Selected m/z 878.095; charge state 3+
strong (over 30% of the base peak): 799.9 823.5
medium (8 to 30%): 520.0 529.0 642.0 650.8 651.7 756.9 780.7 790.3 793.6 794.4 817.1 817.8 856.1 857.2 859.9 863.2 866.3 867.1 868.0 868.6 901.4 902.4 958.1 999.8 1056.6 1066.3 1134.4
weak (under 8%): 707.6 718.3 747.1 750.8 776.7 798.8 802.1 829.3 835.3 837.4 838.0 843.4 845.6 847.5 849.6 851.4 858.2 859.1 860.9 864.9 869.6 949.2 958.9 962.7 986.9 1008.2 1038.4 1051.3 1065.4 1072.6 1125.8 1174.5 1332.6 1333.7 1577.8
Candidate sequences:
#1 ERARGEELDEDLFLQLTGGHEAF, probability 0.99
Modifications: none
Chemical formula: C114H174N32O40
Theoretical neutral mass: 2631.2565 Da
Matched intensity: 43%
Order not fixed by the main ion series: E1-D9, E10-D11, L14-Q15, T17-G19
Ions assigned: 823.5 b22+++; 799.9 b21+++; 650.8 b11++; 529.0 b9++; 642.0 b11-H2O++; 958.1 b16++; 999.8 b17-H2O++; 1134.4 b20++; 1056.6 b9 or b19-H2O++; 901.4 b15++; 1332.6 y12; 1065.4 b19++; 1072.6 y10; 707.6 b12++; 1333.7 y12 isotope; 1038.4 b9-H2O; 718.3 y7

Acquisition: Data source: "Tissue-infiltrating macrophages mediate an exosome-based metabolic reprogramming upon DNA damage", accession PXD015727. Organism: Mus musculus. The sample: run type: fraction series; material: bone marrow-derived macrophage conditioned medium; medium: serum-free medium; time: 24 hours culture; extract: SDS-PAGE gel slices, in-gel trypsin digest. Enzymatic digestion was performed using trypsin. Acquisition was done on LTQ Orbitrap. Fragment tolerance: 0.5 m/z.